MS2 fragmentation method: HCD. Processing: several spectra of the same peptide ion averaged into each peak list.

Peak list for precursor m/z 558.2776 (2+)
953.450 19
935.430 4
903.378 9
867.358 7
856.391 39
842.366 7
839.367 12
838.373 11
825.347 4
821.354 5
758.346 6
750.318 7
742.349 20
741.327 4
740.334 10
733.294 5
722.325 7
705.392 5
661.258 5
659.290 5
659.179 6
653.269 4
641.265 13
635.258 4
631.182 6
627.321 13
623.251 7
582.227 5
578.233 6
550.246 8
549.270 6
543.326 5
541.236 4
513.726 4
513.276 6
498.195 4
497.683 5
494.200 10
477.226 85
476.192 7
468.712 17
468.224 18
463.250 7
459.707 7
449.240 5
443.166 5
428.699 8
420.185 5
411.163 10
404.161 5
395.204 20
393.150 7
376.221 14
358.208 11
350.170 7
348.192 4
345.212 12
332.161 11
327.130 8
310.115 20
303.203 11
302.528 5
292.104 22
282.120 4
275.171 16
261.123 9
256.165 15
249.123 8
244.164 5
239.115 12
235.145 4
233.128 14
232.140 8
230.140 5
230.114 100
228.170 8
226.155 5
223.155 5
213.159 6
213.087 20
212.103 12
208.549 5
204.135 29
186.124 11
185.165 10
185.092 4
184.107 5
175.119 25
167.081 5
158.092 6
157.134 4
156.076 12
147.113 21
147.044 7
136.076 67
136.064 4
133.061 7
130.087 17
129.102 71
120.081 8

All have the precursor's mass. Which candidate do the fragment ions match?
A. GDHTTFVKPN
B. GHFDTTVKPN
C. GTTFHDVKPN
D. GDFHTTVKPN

Answer: A
b and y ions matched: 7 for A, 5 for B, 5 for C and 5 for D.

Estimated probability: 0.99
Fragment ions: y2 230.114, b3-18 292.104, y2-17 213.087, b3 310.115, b6-18 641.265, y2-18 212.103, y3 358.208, int(TTF-18) 332.161, b7-18 740.334, b5-18 494.200, b4 411.163, imm(F) 120.081, int(TTF) 350.170, y1 133.061, y8-18^2+ 463.250, b4-18 393.150, b7 758.346, p-18^2+ 549.270, int(TTFV) 449.240, y6 705.392, int(TFV) 348.192, a3 282.120, b7-18 M+1 741.327